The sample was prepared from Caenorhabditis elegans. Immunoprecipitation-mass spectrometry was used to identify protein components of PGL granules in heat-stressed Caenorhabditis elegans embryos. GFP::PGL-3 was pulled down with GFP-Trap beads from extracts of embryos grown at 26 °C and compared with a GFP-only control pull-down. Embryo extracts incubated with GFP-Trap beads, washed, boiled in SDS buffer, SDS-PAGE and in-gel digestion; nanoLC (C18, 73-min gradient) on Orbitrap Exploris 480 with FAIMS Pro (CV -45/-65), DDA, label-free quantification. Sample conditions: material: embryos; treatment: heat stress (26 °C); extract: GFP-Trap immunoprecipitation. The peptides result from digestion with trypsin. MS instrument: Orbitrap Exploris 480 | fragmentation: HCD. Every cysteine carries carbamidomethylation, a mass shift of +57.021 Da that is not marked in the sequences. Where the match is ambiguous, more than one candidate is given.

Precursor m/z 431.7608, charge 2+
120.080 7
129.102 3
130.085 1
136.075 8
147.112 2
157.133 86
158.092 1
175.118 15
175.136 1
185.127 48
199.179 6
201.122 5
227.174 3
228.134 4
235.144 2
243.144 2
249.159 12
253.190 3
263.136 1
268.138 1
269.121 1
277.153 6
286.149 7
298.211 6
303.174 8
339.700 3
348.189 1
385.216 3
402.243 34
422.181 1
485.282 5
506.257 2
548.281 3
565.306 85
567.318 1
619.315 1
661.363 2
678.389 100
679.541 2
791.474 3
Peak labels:
  175.12 y1
  303.17 y2
  402.24 y3
  565.31 y4
  678.39 y5
  339.70 y5++
  791.47 y6
  185.13 b2
  298.21 b3
  158.09 y1-NH3
  286.15 y2-NH3
  385.22 y3-NH3
  548.28 y4-NH3
  661.36 y5-NH3
  157.13 a2
  199.18 LL-CO internal
  227.17 LL internal
  228.13 VQ internal
  235.14 YV-CO internal
  249.16 LY-CO internal
  263.14 YV internal
  277.15 LY internal
  136.08 imm Y
Rank 1: ALLYVQR
How sure: 99%
Modifications: none; Formula: C40H67N11O10; Mass error: -0.2 ppm; Matched intensity: 92%; Cleavages seen: 6 of 6; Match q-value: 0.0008; Organism: Caenorhabditis elegans